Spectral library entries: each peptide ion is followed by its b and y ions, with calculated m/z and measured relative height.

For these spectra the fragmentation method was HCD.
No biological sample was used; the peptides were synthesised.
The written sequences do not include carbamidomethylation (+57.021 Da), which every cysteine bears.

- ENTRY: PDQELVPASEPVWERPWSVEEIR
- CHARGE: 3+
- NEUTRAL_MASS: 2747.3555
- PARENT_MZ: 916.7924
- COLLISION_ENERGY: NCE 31
"m/z","relative abundance","annotation"
"1034.0183","100","y17^2+"
"583.2722","22","b5"
"470.1881","18","b4"
"1083.5526","17","y18^2+"
"341.1456","13","b3"
"841.9361","12","y13^2+"
"682.3406","9","b6"
"1140.0946","7","y19^2+"
"213.0870","4","b2"
"1204.6158","4","y20^2+"
"175.1190","3","y1"
"1171.6218","3","y9"
"586.3146","3","y9^2+"
"949.9734","2","y15^2+"
"985.4919","2","y16^2+"
"732.3887","2","y6"
"1268.6451","2","y21^2+"
"1326.1587","1","y22^2+"
"743.8755","1","y11^2+"
"906.4574","1","y14^2+"
"1015.5208","1","y8"
"650.8359","1","y10^2+"
"779.3934","1","b7"
"867.4283","1","b15^2+"
$$$$

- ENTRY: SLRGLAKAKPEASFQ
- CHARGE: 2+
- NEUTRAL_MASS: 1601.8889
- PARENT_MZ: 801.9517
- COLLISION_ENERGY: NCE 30
"m/z","relative abundance","annotation"
"728.9172","100","b14^2+"
"925.5942","81","b9"
"678.3093","50","y6"
"655.3830","41","b13^2+"
"611.8669","35","b12^2+"
"576.3484","17","b11^2+"
"147.0764","17","y1"
"726.4621","14","b7"
"797.4992","12","b8"
"806.4043","11","y7"
"294.1448","10","y2"
"598.3671","9","b6"
"527.3300","7","b5"
"357.2245","7","b3"
"452.2140","6","y4"
"511.8271","6","b10^2+"
"877.4414","5","y8"
"1151.6896","5","b11"
$$$$

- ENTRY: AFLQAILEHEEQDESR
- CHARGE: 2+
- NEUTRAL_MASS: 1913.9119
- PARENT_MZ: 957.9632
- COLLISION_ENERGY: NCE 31
"m/z","relative abundance","annotation"
"1271.5498","100","y10"
"1029.4232","90","y8"
"1158.4658","73","y9"
"531.2925","53","b5"
"219.1128","48","b2"
"848.9105","37","y14^2+"
"1384.6339","37","y11"
"892.3643","35","y7"
"1455.6710","34","y12"
"391.1936","32","y3"
"332.1969","29","b3"
"460.2554","29","b4"
"262.1510","27","y2"
"644.3766","26","b6"
"763.3217","25","y6"
"728.3392","19","y12^2+"
"634.2791","18","y5"
"792.3685","16","y13^2+"
"692.8206","14","y11^2+"
"506.2205","11","y4"
"636.2786","11","y10^2+"
"922.4447","9","y15^2+"
"175.1190","7","y1"
"1023.5622","7","b9"
"757.4607","7","b7"
"1583.7296","6","y13"
"1152.6047","5","b10"
"886.5033","5","b8"
"1524.7329","5","b13"
"579.7365","3","y9^2+"
$$$$

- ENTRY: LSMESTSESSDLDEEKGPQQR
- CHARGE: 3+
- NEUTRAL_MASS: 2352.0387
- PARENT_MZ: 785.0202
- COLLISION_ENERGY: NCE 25
"m/z","relative abundance","annotation"
"946.9271","100","y17^2+"
"852.8872","54","y15^2+"
"1011.4484","51","y18^2+"
"903.4110","36","y16^2+"
"1076.9686","33","y19^2+"
"1120.4846","27","y20^2+"
"744.8499","21","y13^2+"
"201.1234","16","b2"
"809.3712","15","y14^2+"
"461.2065","14","b4"
"585.3104","14","y5"
"701.3339","11","y12^2+"
"175.1190","8","y1"
"657.8179","4","y11^2+"
"548.2385","4","b5"
"600.3044","4","y10^2+"
$$$$

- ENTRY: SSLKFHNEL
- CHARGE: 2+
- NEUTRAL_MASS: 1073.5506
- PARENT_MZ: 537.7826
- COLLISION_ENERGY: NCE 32
"m/z","relative abundance","annotation"
"407.7140","100","b7^2+"
"472.2352","70","b8^2+"
"700.3777","34","b6"
"175.0713","34","b2"
"787.4097","33","y6"
"350.6925","25","b6^2+"
"512.2463","23","y4"
"659.3148","23","y5"
"450.7505","18","y7^2+"
"494.2665","16","y8^2+"
"900.4938","14","y7"
"563.3188","13","b5"
"394.2085","11","y6^2+"
"375.1874","9","y3"
"132.1019","8","y1"
"814.4206","8","b7"
"416.2504","5","b4"
"261.1445","3","y2"
"943.4632","3","b8"
"288.1554","2","b3"
"987.5258","2","y8"
$$$$